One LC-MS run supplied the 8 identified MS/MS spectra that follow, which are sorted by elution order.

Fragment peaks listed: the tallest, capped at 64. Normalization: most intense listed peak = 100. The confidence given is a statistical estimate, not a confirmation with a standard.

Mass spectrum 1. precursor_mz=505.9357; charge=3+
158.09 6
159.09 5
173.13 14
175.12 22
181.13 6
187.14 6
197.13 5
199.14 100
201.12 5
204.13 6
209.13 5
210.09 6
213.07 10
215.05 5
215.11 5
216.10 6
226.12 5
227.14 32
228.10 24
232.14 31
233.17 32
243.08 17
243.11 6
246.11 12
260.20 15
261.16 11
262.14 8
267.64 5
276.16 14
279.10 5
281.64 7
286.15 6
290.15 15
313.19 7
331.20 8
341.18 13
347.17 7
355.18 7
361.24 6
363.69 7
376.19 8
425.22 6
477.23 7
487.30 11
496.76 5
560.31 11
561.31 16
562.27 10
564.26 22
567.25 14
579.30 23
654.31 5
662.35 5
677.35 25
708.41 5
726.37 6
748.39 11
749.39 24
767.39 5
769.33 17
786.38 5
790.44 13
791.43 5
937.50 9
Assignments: 262.14: y2, 376.19: y3, 477.23: y4, 564.26: y5, 677.35: y6, 790.44: y7, 937.50: y8, 579.30: b5, 290.15: b5++, 726.37: b6, 363.69: b6++, 226.12: b2-NH3, 425.22: b4-NH3, 562.27: b5-NH3, 281.64: b5-NH3++, 355.18: b6-NH3++
Best match: KNQAHFLLSTNDK (confidence 99%)
Modifications: none | Neutral mass: 1514.785 Da

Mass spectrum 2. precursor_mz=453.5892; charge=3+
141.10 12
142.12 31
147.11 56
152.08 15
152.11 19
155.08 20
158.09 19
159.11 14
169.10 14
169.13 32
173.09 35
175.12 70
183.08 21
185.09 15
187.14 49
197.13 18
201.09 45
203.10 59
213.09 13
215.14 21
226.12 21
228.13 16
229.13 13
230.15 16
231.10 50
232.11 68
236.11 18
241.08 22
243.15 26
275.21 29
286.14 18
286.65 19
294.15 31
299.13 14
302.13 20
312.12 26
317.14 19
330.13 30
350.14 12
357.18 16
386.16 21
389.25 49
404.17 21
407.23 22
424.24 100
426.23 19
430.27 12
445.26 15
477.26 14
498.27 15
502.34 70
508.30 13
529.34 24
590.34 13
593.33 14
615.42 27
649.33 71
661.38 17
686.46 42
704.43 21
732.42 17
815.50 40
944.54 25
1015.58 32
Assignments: 147.11: y1, 275.21: y2, 389.25: y3, 502.34: y4, 615.42: y5, 686.46: y6, 815.50: y7, 944.54: y8, 1015.58: y9, 215.14: b2, 197.13: b2-H2O, 187.14: a2, 302.13: TEA internal, 312.12: EAE-H2O internal, 330.13: EAE internal
Best match: LTEAEEAIINKK (confidence 99%)
Modifications: none | Protein's organism: Bombyx mori | Neutral mass: 1357.746 Da

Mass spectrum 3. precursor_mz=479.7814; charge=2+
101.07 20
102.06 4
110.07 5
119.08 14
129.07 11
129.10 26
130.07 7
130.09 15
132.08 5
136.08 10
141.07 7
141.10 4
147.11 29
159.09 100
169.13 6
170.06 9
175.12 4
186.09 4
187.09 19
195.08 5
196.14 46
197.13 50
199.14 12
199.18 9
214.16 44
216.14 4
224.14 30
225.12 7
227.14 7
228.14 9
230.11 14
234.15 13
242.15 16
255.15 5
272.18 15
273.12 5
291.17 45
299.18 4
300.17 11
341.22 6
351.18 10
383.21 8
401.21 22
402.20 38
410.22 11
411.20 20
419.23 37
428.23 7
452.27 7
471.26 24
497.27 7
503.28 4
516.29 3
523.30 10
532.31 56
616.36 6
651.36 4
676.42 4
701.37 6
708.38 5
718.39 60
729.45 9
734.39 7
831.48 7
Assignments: 147.11: y1, 503.28: y4, 616.36: y5, 729.45: y6, 230.11: b2, 129.10: y1-H2O, 130.09: y1-NH3, 300.17: y5-NH3++, 471.26: precursor-NH3++, 101.07: immonium Q, 102.06: immonium E
Best match: TQILNLEK (confidence 90%)
Modifications: none | Protein's organism: Bombyx mori | Neutral mass: 957.548 Da

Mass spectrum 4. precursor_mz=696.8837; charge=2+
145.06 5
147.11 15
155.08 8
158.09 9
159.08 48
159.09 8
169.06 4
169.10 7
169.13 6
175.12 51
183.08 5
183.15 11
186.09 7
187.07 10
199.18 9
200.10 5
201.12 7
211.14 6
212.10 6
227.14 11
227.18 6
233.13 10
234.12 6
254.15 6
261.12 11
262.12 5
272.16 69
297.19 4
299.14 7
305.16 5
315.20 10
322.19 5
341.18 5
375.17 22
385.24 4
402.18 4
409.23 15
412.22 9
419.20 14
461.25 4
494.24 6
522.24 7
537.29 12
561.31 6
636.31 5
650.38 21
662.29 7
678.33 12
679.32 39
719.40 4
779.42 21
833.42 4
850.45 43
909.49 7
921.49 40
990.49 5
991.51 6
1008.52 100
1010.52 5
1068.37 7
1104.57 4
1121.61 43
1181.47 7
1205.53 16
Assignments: 175.12: y1, 409.23: y3, 537.29: y4, 650.38: y5, 779.42: y6, 850.45: y7, 921.49: y8, 461.25: y8++, 1008.52: y9, 159.08: b2, 272.16: b3, 385.24: b4, 1121.61: b11, 158.09: y1-NH3, 833.42: y7-NH3, 991.51: y9-NH3, 254.15: b3-H2O, 1104.57: b11-NH3, 199.18: IL-CO internal, 201.12: LS internal, 227.18: IL internal
Best match: SAILSAAELQHPR (confidence 99%)
Modifications: none | Neutral mass: 1391.753 Da

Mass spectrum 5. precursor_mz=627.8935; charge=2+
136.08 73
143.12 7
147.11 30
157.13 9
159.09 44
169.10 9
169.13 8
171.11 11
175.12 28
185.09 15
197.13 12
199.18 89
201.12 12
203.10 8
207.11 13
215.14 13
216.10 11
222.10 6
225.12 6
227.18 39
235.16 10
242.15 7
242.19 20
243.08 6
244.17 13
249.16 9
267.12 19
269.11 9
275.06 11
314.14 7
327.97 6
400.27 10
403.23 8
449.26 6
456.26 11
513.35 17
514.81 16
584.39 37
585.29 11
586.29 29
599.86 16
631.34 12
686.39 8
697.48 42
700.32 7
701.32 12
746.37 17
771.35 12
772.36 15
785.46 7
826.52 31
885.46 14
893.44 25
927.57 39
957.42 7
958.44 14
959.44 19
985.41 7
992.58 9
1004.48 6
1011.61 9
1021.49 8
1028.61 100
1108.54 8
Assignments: 147.11: y1, 244.17: y2, 400.27: y3, 513.35: y4, 584.39: y5, 697.48: y6, 826.52: y7, 927.57: y8, 1028.61: y9, 514.81: y9++, 227.18: b2, 1011.61: b9, 199.18: a2, 185.09: TT-H2O internal, 197.13: IT-H2O internal, 203.10: TT internal, 215.14: IT internal
Best match: LITTELAIRPK (confidence 99%)
Modifications: none | Protein's organism: Bombyx mori | Neutral mass: 1253.772 Da
Likely co-fragmented peptide: FSQFDEVVER (2+), giving 175.12: y1, 403.23: y3, 631.34: y5, 746.37: y6, 893.44: y7, 1021.49: y8

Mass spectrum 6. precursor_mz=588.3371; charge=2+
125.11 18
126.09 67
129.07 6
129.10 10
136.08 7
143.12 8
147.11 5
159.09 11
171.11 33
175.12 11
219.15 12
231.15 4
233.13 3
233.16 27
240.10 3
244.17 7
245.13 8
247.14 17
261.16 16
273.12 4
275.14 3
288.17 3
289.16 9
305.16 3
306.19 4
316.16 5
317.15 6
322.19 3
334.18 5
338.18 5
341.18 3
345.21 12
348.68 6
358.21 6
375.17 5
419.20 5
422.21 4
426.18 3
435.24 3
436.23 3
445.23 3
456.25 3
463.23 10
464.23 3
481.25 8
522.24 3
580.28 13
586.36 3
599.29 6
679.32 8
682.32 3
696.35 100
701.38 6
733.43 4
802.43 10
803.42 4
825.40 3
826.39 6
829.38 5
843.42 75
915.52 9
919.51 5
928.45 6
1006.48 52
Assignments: 147.11: y1, 244.17: y2, 358.21: y3, 701.38: y6, 802.43: y7, 915.52: y8, 261.16: b2, 129.10: y1-H2O, 341.18: y3-NH3, 233.16: a2
Best match: LFLTTEINPK (confidence 90%)
Modifications: none | Neutral mass: 1174.660 Da
Likely co-fragmented peptide: EQWFLQPTK (2+), giving 345.21: y3, 586.36: y5, 733.43: y6, 919.51: y7

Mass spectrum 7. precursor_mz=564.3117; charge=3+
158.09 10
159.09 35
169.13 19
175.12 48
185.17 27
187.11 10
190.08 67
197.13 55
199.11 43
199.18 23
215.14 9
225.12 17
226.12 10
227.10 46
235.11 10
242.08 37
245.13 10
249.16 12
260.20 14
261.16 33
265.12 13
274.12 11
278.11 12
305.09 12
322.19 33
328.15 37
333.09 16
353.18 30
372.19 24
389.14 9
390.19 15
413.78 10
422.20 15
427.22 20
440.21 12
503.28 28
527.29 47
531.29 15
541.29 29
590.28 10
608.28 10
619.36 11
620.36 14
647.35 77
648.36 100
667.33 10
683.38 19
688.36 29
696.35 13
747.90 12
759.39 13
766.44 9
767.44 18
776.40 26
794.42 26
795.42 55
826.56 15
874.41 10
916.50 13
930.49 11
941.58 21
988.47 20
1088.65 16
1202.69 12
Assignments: 260.20: y2, 826.56: y7, 413.78: y7++, 941.58: y8, 1088.65: y9, 1202.69: y10, 683.38: y11++, 747.90: y12++, 531.29: y13+++, 197.13: b2, 169.13: a2
Best match: VPEYNFDSIRPILK (confidence 90%)
Modifications: none | Neutral mass: 1689.913 Da

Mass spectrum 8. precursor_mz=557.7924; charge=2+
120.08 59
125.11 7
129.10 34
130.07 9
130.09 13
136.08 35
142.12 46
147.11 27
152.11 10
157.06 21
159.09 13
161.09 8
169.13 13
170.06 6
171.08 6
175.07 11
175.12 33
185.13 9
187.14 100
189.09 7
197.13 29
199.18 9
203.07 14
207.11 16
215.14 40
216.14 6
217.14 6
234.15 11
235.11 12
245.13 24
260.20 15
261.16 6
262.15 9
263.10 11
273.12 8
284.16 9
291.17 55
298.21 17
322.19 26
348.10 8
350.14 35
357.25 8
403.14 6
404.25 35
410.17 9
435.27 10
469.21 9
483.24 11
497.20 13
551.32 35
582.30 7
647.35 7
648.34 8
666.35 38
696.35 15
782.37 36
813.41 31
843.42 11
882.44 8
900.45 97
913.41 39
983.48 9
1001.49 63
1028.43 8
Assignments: 147.11: y1, 234.15: y2, 291.17: y3, 404.25: y4, 551.32: y5, 666.35: y6, 813.41: y7, 900.45: y8, 1001.49: y9, 215.14: b2, 129.10: y1-H2O, 130.09: y1-NH3, 216.14: y2-H2O, 882.44: y8-H2O, 983.48: y9-H2O, 197.13: b2-H2O, 284.16: b3-H2O, 187.14: a2, 161.09: TS-CO internal, 171.08: TS-H2O internal, 189.09: TS internal, 207.11: SF-CO internal, 235.11: SF internal, 261.16: FL internal, 263.10: FD internal, 350.14: SFD internal, 410.17: FDF internal, 497.20: SFDF internal, 120.08: immonium F
Best match: ITSFDFLGSK (confidence 99%)
Modifications: none | Protein's organism: Bombyx mori | Neutral mass: 1113.570 Da

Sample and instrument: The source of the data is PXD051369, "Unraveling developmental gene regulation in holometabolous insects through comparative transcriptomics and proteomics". Sample from Bombyx mori. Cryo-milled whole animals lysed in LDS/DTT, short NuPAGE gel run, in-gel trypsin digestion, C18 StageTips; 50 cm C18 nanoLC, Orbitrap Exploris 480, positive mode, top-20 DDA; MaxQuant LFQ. Sample conditions: material: whole animal; time: egg, freshly laid (white); stage: egg. Protease used: trypsin. How were the spectra acquired? On Orbitrap Exploris 480, using HCD.